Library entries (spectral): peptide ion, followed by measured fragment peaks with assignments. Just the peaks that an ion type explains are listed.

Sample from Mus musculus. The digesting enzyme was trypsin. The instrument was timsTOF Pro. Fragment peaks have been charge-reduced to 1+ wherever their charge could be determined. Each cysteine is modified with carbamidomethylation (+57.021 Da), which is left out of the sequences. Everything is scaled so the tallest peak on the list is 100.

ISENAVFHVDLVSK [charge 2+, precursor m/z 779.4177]
234.1446 / 2% "y2"
402.1595 / 3% "SENA internal"
446.2957 / 3% "y4"
487.2488 / 1% "a5"
497.2337 / 1% "b5-H2O"
498.2191 / 2% "b5-NH3"
515.2444 / 6% "b5"
561.3229 / 4% "y5"
596.3037 / 2% "b6-H2O"
614.3187 / 4% "b6"
614.8376 / 2% "y11++"
660.3924 / 4% "y6"
797.4484 / 10% "y7"
898.4419 / 1% "b8"
944.5184 / 13% "y8"
1043.5831 / 6% "y9"
1112.5360 / 2% "b10"
1114.6193 / 1% "y10"
1211.6265 / 1% "y11-NH3"
1225.6112 / 1% "b11"
1324.6848 / 3% "b12"
1339.6906 / 2% "y12-H2O"
1357.7032 / 9% "y12"
1426.7252 / 3% "y13-H2O"
1444.7401 / 13% "y13"
1557.8239 / 100% "p"
Confidence in the match: high

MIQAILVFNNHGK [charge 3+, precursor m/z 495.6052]
217.1392 / 27% "a2"
373.1878 / 12% "b3"
444.2216 / 23% "b4"
569.2839 / 26% "y5"
716.3461 / 100% "y6"
815.4148 / 51% "y7"
928.4960 / 35% "y8"
1041.5875 / 13% "y9"
1223.6425 / 12% "y11-NH3"
Confidence in the match: high